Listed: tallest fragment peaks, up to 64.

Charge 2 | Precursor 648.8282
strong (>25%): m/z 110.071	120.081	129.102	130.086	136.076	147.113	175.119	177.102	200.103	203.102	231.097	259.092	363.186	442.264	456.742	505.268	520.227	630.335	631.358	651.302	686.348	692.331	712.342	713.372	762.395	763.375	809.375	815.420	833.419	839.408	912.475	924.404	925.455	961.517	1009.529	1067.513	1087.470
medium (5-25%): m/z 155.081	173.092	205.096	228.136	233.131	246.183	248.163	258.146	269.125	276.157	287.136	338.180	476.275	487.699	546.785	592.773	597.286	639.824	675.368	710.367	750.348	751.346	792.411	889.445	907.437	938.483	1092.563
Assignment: GFMKEEEISVK
Estimated probability: 0.99
Modifications: none
Formula: C57H93N13O19S
Calculated mass: 1295.6431 Da
Precursor error: -1.0 ppm
Backbone bonds with an ion: 5 of 10
Source protein: Cystathionine beta-synthase (CBS, A0A3Q1LSY7)
Stretches of unproven order: G1-F2, E5-S9
Peak identities:
| m/z | ion |
|---|---|
| 120.08 | F immonium |
| 129.10 | y1-18 |
| 130.09 | y1-17 |
| 147.11 | y1 |
| 177.10 | a2 |
| 205.10 | b2 |
| 246.18 | y2 |
| 546.79 | y9^2+ |
| 639.82 | precursor-18^2+ |
| 815.42 | y7-18 |
| 833.42 | y7 |
| 961.52 | y8 |
| 1092.56 | y9 |

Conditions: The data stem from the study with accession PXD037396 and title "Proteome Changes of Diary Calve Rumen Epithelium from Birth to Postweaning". The sample analysed here came from Bos taurus. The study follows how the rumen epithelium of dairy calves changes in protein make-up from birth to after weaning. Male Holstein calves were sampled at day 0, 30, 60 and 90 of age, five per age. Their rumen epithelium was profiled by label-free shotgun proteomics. Enzymatic digestion was performed using trypsin. The measurements used Q Exactive HF as the mass spectrometer and HCD for fragmentation.